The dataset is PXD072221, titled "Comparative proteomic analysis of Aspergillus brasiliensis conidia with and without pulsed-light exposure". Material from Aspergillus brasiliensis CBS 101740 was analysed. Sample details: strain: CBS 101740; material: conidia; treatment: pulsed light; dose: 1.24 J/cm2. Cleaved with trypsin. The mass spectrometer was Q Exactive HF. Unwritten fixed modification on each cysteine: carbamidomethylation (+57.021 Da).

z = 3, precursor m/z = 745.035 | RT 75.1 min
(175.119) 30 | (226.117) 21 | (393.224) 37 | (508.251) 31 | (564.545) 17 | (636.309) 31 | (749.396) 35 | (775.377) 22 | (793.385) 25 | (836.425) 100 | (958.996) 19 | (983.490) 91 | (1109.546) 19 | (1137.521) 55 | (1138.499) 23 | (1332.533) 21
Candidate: KYPQFEQSEIFSLQDAFR (prob. 99%)
Mods: none
Chemical formula: C103H149N25O31
Calculated mass: 2232.0851 Da
Explained intensity: 83%
Bond coverage: 9 of 17
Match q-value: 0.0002
Protein: Fimbrin (ASPBRDRAFT_59044, A0A1L9U7G7)
Protein positions: 12-29
Measured neutral mass: 2232.083 Da
Identified fragments: y1 = 175.119 | y3 = 393.224 | y4 = 508.251 | y5 = 636.309 | y6 = 749.396 | y7 = 836.425 | y8 = 983.490 | b6 = 793.385 | b9 = 1137.521 | b6-H2O = 775.377 | int PQ = 226.117